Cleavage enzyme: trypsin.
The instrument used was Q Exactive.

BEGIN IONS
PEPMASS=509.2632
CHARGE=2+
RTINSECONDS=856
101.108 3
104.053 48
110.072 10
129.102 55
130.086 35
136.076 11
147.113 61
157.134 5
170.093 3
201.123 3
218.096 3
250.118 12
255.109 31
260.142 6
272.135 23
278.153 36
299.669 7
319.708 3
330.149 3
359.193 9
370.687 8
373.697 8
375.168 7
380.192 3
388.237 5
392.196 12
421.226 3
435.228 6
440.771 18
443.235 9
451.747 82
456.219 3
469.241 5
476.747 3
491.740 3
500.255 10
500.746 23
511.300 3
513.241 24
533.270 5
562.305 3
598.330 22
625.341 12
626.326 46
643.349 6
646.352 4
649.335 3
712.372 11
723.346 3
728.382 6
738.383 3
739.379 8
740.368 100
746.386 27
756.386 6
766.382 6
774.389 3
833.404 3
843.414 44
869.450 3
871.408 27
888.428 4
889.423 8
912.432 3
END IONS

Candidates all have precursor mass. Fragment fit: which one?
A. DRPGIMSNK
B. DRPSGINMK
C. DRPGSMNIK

Option B: DRPSGINMK. In terms of matched b and y ions, the counts are 7 for A, 15 for B and 8 for C.

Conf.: secure, 99%
Annotation:
  101.108 Imm-K
  104.053 Imm-M
  129.102 y1-H2O
  130.086 y1-NH3
  147.113 y1
  255.109 b2-NH3
  260.142 y2-H2O
  272.135 b2
  278.153 y2
  370.687 b7++
  373.697 y7++
  375.168 y3-NH3
  392.196 y3
  443.235 y8-NH3++
  451.747 y8++
  456.219 b4
  469.241 internal PSGIN
  500.255 prec-H2O++
  500.746 prec-NH3++
  513.241 b5
  562.305 y5
  598.330 a6
  626.326 b6
  649.335 y6
  712.372 a7
  723.346 b7-NH3
  728.382 y7-H2O
  740.368 b7
  746.386 y7
  843.414 a8
  871.408 b8